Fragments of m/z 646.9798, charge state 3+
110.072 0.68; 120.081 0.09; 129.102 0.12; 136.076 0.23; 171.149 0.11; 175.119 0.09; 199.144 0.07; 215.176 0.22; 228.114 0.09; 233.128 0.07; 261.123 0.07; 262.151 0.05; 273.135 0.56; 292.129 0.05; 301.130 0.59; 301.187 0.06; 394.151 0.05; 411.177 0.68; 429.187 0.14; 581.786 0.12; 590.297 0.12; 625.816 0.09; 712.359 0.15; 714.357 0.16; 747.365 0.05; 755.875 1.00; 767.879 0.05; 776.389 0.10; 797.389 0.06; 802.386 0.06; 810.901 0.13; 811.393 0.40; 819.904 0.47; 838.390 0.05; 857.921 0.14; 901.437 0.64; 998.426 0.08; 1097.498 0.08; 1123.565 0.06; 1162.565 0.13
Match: HYQPYAPPRDFAAYRS
Confidence: highly likely, 90%
PTMs: none
Elemental formula: C90H123N25O24
Explained intensity: 80%
Bond coverage: 7 of 15
Taxon: Homo sapiens
Neutral mass: 1937.918 Da
Explained peaks:
  110.072 Imm-H
  120.081 Imm-F
  136.076 Imm-Y
  233.128 internal PY-CO
  261.123 internal PY
  262.151 y2+
  273.135 a2+
  292.129 internal YQ
  301.130 b2+
  411.177 b3-H2O+
  429.187 b3+
  581.786 y10-NH3++
  590.297 y10++
  625.816 y11++
  714.357 y6+
  747.365 y13-NH3++
  755.875 y13++
  810.901 y14-H2O++
  811.393 y14-NH3++
  819.904 y14++
  901.437 y15++
  1162.565 y10-NH3+

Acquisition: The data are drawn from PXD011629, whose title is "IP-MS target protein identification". Digestion enzyme: trypsin. The fragmentation method was HCD.